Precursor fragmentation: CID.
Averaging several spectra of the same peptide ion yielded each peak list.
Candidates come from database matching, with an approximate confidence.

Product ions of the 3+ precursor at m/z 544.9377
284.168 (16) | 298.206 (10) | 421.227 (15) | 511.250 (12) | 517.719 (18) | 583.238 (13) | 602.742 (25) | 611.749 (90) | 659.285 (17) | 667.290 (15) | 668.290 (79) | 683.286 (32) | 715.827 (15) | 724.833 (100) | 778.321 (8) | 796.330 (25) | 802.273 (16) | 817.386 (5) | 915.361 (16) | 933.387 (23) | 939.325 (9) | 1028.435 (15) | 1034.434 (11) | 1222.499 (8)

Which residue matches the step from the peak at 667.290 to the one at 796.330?
The residue mass of glutamate (E) is 129.043, which matches the gap of 129.040.

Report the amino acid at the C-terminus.
The residue is lysine (K).

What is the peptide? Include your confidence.
ALLIGMTHEMDHHK
Confidence: 99%

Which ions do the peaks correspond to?
284.168: y2; 298.206: b3; 421.227: y3; 517.719: y8++; 583.238: y9++; 602.742: y10-H2O++; 611.749: y10++; 659.285: y11-H2O++; 667.290: y5; 668.290: y11++; 715.827: y12-H2O++; 724.833: y12++; 778.321: y6-H2O; 796.330: y6; 933.387: y7; 1034.434: y8; 1222.499: y10

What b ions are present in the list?
b3.

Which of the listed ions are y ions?
y2, y3, y5, y6, y7, y8, y9, y10, y11 and y12.